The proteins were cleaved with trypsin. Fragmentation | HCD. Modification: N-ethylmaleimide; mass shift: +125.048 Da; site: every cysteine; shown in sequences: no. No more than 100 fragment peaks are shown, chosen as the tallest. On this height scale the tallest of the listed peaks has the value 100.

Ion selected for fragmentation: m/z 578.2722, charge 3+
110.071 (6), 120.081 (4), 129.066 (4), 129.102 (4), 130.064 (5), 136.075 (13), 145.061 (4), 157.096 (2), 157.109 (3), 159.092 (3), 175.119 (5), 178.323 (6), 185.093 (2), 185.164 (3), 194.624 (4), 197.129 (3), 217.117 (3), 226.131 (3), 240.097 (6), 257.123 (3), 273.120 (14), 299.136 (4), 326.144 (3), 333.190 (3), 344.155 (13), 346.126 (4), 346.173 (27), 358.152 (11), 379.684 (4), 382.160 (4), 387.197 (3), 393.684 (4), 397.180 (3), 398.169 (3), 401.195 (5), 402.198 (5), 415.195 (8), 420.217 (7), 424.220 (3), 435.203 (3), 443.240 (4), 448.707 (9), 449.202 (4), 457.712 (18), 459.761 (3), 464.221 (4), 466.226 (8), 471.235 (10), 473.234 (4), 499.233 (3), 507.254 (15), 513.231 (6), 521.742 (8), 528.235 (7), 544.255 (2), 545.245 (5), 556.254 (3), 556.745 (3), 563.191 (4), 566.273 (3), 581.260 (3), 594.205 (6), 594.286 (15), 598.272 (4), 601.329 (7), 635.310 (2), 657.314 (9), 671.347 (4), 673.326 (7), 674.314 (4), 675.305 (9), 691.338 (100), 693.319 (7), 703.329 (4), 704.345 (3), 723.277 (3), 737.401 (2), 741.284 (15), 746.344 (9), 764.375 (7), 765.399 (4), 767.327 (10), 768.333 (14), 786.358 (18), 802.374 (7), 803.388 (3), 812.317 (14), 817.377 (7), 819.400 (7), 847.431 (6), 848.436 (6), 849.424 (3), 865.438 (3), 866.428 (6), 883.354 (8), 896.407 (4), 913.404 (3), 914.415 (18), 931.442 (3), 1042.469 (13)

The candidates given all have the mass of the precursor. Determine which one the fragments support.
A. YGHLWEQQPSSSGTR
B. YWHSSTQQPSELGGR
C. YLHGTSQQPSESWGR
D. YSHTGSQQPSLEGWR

Final answer: A, YGHLWEQQPSSSGTR. Matched fragment ions of the b and y series: 17 for A, 1 for B, 3 for C and 3 for D.

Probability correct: 99%
Fragment matches: immonium H at 110.071 | immonium Y at 136.075 | int(SG) at 145.061 | int(PS-CO) at 157.096 | y1-H2O at 157.109 | immonium W at 159.092 | y1 at 175.119 | int(PS) at 185.093 | int(QQ) at 257.123 | y3 at 333.190 | y7^2 at 346.173 | b3 at 358.152 | b6^2 at 393.684 | y8-H2O^2 at 401.195 | y4 at 420.217 | a4 at 443.240 | b7-H2O^2 at 448.707 | b7-NH3^2 at 449.202 | b7^2 at 457.712 | b4 at 471.235 | y5 at 507.254 | b8-NH3^2 at 513.231 | b8^2 at 521.742 | int(HLWE) at 566.273 | y6 at 594.286 | b5 at 657.314 | y7-H2O at 673.326 | y7-NH3 at 674.314 | y7 at 691.338 | b6 at 786.358 | y8-NH3 at 802.374 | y8 at 819.400 | b7-H2O at 896.407 | b7 at 914.415 | b8 at 1042.469